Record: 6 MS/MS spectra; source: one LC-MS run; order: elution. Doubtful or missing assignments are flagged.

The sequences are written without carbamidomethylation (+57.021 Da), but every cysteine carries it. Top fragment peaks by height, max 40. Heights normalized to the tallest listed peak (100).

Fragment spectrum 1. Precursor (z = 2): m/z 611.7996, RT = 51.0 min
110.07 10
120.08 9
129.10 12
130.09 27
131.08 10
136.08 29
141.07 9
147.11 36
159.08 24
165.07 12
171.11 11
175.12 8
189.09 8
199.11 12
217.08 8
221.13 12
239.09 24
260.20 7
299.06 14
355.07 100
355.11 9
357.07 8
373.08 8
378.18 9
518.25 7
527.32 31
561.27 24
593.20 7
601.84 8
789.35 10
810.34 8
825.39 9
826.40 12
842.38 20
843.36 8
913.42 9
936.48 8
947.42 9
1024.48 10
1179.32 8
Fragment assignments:
mz,ion
147.11,y(1) +K
260.20,y(2) +L
825.39,y(7)
1024.48,y(9) +AQ
199.11,b(2) +TP
561.27,b(5) +AQY
129.10,y(1)-H2O
130.09,y(1)-NH3
171.11,a(2)
136.08,immonium Y
Plausible peptides:
1. TPAQYDASELK (75%)
Observed mass: 1221.585 Da

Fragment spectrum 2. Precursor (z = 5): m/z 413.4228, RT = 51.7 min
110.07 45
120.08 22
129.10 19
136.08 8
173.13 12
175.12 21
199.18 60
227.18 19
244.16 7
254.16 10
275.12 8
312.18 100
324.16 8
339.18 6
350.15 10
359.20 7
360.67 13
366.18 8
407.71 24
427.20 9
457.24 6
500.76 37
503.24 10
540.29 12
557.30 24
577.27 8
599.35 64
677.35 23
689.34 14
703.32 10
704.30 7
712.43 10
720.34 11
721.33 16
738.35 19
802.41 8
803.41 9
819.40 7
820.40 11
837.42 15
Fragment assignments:
mz,ion
175.12,y(1) +R
312.18,y(2) +H
427.20,y(3) +D
540.29,y(4) +L
677.35,y(5) +H
339.18,y(5)++
407.71,y(6)++ +H
457.24,y(7)++ +V
500.76,y(8)++ +S
557.30,y(9)++ +L
738.35,b(7)
837.42,b(8) +V
350.15,b(3)-NH3
577.27,b(5)-NH3
720.34,b(7)-H2O
721.33,b(7)-NH3
360.67,b(7)-H2O++
819.40,b(8)-H2O
820.40,b(8)-NH3
199.18,int(IL-CO)
227.18,int(IL)
275.12,int(HH)
324.16,int(SVH)
366.18,int(HLD)
503.24,int(HHLD)
110.07,immonium H
Plausible peptides:
1. QTHLNSGVILSVHHLDHR (99%)
Modifications: none | Elemental formula: C89H143N31O26 | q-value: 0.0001 | Observed mass: 2062.078 Da | Residues the ladder does not order: Q1-G7

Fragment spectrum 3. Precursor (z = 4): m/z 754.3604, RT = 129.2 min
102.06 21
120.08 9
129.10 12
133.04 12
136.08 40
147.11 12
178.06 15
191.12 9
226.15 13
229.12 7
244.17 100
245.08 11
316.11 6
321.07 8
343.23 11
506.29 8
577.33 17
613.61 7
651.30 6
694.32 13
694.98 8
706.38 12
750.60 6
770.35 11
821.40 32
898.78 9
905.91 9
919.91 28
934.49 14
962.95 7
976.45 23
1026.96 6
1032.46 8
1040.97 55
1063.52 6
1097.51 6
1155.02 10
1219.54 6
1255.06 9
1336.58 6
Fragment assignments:
mz,ion
147.11,y(1) +K
244.17,y(2) +P
343.23,y(3) +V
506.29,y(4) +Y
577.33,y(5) +A
706.38,y(6) +E
821.40,y(7) +D
934.49,y(8) +L
1063.52,y(9) +E
898.78,y(23)+++
321.07,b(2) +CC
919.91,b(15)++
613.61,b(15)+++
976.45,b(16)++ +L
651.30,b(16)+++
1040.97,b(17)++ +E
694.32,b(17)+++
1097.51,b(18)++ +L
1155.02,b(19)++ +D
770.35,b(19)+++
1219.54,b(20)++ +E
1255.06,b(21)++ +A
1336.58,b(22)++ +Y
129.10,y(1)-H2O
226.15,y(2)-H2O
1032.46,b(17)-NH3++
133.04,a(1)
229.12,int(LD)
245.08,int(DE)
316.11,int(DEA)
102.06,immonium E
120.08,immonium F
136.08,immonium Y
Plausible peptides:
1. CCTESLVNRRPCFSALELDEAYVPK (90%)
Modifications: only the fixed ones | Elemental formula: C128H204N36O42S3 | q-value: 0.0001 | Observed mass: 3013.412 Da | Residues the ladder does not order: T3-A15

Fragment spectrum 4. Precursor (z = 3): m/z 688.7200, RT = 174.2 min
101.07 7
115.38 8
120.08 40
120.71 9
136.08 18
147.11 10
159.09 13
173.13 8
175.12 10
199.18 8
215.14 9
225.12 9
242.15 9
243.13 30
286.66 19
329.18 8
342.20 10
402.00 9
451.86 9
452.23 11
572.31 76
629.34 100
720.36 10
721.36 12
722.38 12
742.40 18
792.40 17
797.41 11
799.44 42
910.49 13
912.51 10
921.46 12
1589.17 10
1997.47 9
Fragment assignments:
mz,ion
175.12,y(1) +R
572.31,y(6)
286.66,y(6)++
629.34,y(7) +G
799.44,y(9) +GI
912.51,y(10) +L
342.20,b(3) +LLD
797.41,b(7)
910.49,b(8) +L
199.18,a(2)
215.14,int(LE-CO)
225.12,int(LE-H2O)
242.15,int(QL)
243.13,int(LE)
101.07,immonium Q
Plausible peptides:
1. LLDVNNQLLELGIGPGAATR (90%)
Modifications: none | Elemental formula: C90H154N26O29 | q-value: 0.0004 | Observed mass: 2063.138 Da | Residues the ladder does not order: L1-D3, V4-Q7, L9-E10, G12-I13, P15-T19

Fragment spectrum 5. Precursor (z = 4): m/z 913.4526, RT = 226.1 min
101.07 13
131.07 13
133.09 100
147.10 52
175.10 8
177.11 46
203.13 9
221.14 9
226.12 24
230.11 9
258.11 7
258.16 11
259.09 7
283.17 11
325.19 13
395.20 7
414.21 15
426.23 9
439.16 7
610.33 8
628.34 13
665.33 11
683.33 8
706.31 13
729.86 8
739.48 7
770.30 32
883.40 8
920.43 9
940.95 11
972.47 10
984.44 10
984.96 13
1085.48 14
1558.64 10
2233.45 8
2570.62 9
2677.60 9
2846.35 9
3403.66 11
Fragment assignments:
mz,ion
395.20,y(3) +TM(ox)K
770.30,y(6) +MDE
883.40,y(7) +L
984.44,y(8) +T
1085.48,y(9) +T
940.95,y(16)++
414.21,b(3) +WVQ
628.34,b(5) +TL
972.47,b(8) +SEQ
920.43,y(8)-CH4SO
610.33,b(5)-H2O
258.16,a(2)
325.19,int(PQV)
426.23,int(LSPQ)
683.33,int(PQVTQE)
101.07,immonium Q
Plausible peptides:
1. WVQTLSEQVQEELLSPQVTQELTTLMDETM(ox)K (85%)
Modifications: oxidation on M30 | Elemental formula: C157H256N38O57S2 | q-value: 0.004 | Observed mass: 3649.781 Da | Residues the ladder does not order: W1-Q3, T4-L5, S6-Q8, V9-S15, P16-L22, M26-E28, T29-K31

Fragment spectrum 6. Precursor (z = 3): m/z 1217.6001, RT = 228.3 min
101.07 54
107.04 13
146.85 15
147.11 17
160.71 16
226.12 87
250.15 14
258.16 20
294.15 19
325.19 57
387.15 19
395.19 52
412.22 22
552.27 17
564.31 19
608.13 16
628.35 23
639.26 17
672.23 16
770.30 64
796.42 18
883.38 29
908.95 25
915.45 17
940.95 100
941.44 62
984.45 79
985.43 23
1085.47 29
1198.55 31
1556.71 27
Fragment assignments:
mz,ion
147.11,y(1) +K
294.15,y(2) +M(ox)
395.19,y(3) +T
639.26,y(5) +DE
770.30,y(6) +M
883.38,y(7) +L
984.45,y(8) +T
1085.47,y(9) +T
1198.55,y(10) +L
1556.71,y(13) +TQE
940.95,y(16)++ +PQV
628.35,b(5)
908.95,y(16)-CH4SO++
258.16,a(2)
226.12,int(PQ)
325.19,int(PQV)
387.15,int(QEE)
101.07,immonium Q
Plausible peptides:
1. WVQTLSEQVQEELLSPQVTQELTTLMDETM(ox)K (90%)
Modifications: oxidation on M30 | Elemental formula: C157H256N38O57S2 | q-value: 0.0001 | Observed mass: 3649.778 Da | Residues the ladder does not order: W1-L5, S6-S15, P16-V18, T19-E21, D27-E28

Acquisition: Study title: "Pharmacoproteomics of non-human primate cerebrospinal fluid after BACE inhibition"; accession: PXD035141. Origin (species): Macaca mulatta. CSF (50 µL) digested with LysC and trypsin by FASP, desalted on C18 STAGE tips. 1 µg peptides on EASY-nLC 1000, 50 cm C18 column, 270 min gradient, Q Exactive, top 10 fragmentation, label-free quantification. The sample: material: cerebrospinal fluid. Peptides were produced with trypsin as the protease. Spectra were acquired by HCD fragmentation; the instrument was Q Exactive.